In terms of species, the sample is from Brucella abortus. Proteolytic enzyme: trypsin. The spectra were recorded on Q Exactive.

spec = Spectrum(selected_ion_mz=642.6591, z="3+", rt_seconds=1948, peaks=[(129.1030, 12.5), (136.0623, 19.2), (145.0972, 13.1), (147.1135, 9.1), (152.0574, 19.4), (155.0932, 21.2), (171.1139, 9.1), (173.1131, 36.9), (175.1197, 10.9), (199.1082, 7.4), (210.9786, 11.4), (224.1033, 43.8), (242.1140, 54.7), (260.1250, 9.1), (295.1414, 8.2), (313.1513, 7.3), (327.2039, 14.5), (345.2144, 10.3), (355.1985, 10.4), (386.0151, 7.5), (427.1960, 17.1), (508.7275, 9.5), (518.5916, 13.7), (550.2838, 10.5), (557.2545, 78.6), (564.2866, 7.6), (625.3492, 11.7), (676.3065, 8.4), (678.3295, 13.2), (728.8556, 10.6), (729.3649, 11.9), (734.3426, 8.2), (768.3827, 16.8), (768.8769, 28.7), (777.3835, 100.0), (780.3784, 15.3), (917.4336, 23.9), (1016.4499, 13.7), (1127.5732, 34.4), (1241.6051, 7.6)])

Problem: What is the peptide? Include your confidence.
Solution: ATSIPTNNPLHTETSSQK
Confidence: high, 99%
Lower-ranked matches: -

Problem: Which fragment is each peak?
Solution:
m/z 777.3835: y(14) 2+
m/z 242.1140: b(3)-H2O
m/z 1127.5732: y(10)
m/z 768.8769: y(14)-NH3 2+
m/z 917.4336: y(8)
m/z 427.1960: PTNN internal
m/z 768.3827: y(14)-H2O 2+
m/z 780.3784: y(7)
m/z 678.3295: y(12) 2+
m/z 145.0972: a(2)
m/z 129.1030: y(1)-H2O
m/z 728.8556: y(13) 2+
m/z 550.2838: y(5)
m/z 355.1985: b(4)-H2O
m/z 260.1250: b(3)
m/z 171.1139: PT-CO internal
m/z 147.1135: y(1)
m/z 295.1414: PTN-H2O internal
m/z 1241.6051: y(11)
m/z 564.2866: y(10) 2+
m/z 199.1082: PT internal
m/z 313.1513: PTN internal